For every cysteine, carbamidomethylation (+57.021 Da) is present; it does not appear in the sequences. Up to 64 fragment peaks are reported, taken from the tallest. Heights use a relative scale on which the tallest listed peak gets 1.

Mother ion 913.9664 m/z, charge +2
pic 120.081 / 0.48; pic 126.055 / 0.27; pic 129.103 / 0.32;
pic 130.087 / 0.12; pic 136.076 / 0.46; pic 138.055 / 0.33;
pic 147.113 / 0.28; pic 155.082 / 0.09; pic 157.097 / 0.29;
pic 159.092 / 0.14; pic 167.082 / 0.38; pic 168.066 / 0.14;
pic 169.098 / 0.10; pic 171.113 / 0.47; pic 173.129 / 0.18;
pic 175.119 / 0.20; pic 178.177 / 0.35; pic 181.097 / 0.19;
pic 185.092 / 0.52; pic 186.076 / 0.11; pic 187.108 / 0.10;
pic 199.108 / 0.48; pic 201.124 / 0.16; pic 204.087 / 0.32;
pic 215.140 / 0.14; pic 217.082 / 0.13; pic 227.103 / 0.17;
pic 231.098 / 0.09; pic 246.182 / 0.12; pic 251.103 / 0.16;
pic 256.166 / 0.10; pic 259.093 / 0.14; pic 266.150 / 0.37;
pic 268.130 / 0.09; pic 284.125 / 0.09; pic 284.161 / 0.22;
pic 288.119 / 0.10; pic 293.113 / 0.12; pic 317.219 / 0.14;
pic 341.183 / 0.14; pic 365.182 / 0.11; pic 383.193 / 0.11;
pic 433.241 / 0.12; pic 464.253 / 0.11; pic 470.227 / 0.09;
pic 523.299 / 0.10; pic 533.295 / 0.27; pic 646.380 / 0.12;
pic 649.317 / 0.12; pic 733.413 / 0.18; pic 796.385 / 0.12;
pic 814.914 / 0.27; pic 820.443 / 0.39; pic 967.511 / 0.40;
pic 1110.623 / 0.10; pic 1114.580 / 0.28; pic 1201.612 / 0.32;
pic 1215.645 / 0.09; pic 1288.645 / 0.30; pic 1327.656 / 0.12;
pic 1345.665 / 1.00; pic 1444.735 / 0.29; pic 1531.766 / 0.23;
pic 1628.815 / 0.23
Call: not identified
Observed mass: 1825.918 Da

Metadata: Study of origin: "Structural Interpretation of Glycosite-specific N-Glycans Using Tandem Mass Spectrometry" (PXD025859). Sample conditions: organism: Mus musculus; material: brain; treatment: sialidase. For digestion, trypsin was used. Acquisition details: instrument Orbitrap Fusion Lumos, fragmentation HCD.